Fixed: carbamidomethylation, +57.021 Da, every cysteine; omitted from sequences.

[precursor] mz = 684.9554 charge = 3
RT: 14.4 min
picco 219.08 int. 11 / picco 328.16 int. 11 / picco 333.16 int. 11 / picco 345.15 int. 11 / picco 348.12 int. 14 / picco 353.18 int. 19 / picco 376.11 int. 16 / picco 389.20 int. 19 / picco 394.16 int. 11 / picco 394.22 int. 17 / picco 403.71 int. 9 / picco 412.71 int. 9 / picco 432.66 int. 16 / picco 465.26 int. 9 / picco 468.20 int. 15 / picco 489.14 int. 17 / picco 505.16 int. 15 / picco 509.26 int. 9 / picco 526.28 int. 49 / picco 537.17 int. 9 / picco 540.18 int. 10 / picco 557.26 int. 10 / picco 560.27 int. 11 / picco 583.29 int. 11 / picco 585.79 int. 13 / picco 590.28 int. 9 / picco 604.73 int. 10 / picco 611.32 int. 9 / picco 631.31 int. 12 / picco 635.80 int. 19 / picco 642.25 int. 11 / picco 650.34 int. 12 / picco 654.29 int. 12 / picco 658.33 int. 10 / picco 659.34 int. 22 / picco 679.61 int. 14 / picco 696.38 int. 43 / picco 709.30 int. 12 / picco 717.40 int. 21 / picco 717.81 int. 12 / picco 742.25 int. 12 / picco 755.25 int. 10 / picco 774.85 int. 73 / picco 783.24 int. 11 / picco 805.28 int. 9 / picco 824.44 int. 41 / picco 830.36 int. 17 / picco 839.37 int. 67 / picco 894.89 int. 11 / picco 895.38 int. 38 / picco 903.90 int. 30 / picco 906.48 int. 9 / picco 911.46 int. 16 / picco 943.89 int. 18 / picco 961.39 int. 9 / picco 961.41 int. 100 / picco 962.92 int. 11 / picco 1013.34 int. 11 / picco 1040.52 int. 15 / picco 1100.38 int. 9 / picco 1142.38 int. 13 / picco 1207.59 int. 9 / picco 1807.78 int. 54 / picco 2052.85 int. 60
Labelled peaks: {"394.16": "internal YTE", "394.22": "y3-NH3", "403.71": "y7-H2O^2", "526.28": "y4", "635.80": "y11^2", "696.38": "y6", "774.85": "y13^2", "824.44": "y7", "830.36": "y14-H2O^2", "839.37": "y14^2", "894.89": "y15-H2O^2", "895.38": "y15-NH3^2", "903.90": "y15^2", "911.46": "y8", "1040.52": "y9"}
Sequence: M(+15.99)VEEDYTEESQAVDHVR, 0.90
Mods: oxidation on M1
Elemental formula: C84H129N23O35S
Calculated monoisotopic mass: 2051.8742 Da
Precursor mass error: -14.5 ppm
Bond coverage: 9 of 16
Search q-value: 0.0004
Order not shown by the fragments: M1-V2, D5-Y6, T7-E8, A12-V13, D14-R17

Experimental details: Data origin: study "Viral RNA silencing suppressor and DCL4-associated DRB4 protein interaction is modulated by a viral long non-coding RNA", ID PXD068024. The sample derives from Nicotiana benthamiana. Proteins were cut into peptides with trypsin.